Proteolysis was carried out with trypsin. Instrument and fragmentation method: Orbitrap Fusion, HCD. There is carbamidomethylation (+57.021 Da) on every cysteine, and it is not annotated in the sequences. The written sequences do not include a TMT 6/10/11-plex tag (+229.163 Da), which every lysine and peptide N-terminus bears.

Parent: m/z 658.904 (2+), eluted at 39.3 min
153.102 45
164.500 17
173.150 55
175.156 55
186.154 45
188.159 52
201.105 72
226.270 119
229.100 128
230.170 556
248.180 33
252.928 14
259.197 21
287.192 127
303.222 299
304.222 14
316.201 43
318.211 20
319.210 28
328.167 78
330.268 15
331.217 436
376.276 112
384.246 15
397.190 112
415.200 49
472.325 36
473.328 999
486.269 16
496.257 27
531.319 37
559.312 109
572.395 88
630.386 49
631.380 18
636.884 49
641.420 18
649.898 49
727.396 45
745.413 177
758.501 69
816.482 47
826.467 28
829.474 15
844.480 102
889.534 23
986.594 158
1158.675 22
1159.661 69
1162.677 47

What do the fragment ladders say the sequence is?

Given a precursor m/z of 658.904 and a charge of 2+, the neutral mass equals 1315.793 Da.

y ions read from the C-terminal end; the starting point is water plus a proton (19.018):
y1 376.276: +357.258 = K(+229.16)
y2 473.328: +97.052 = P
y3 572.395: +99.067 = V
y5 758.501: +186.106 = perhaps S + V (order unknown)
y6 889.534: +131.033 = M
y7 986.594: +97.060 = P
MH+ minus the last y ion: 330.21 = T with the terminal +229.16

b series | from N-terminus | start H+ (1.007):
b1 331.217: +330.210 = T with the terminal +229.16
b3 559.312: +228.095 = perhaps D + L/I, or E + V, or M + P, or N + N (order unknown)
b5 745.413: +186.101 = perhaps S + V (order unknown)
b6 844.480: +99.067 = V
Delta (MH+ - H2O - last b): 454.31 = perhaps K(+229.16) + P (order unknown)

These steps get as far as TPM<gap 186.101>VPK, leaving the gaps open.

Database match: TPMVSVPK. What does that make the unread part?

VS accounts for the 186.101 gap (calc. 186.100).
Peptide mass: 1315.794 Da (calculated).

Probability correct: 0.99
Explained peaks: y1 +K at 376.276, y2 +P at 473.328, y3 +V at 572.395, y5 +VS at 758.501, y6 +M at 889.534, y7 +P at 986.594, b1 +T at 331.217, b3 +PM at 559.312, b5 +VS at 745.413, b6 +V at 844.480, y4-H2O at 641.420, b5-H2O at 727.396, b6-H2O at 826.467, a1 at 303.222, a3 at 531.319, a6 at 816.482, prec-H2O 2+ at 649.898, int(PM-CO) at 201.105, int(PM) at 229.100, int(PMV) at 328.167, int(PMVS) at 415.200, intact tag at 230.170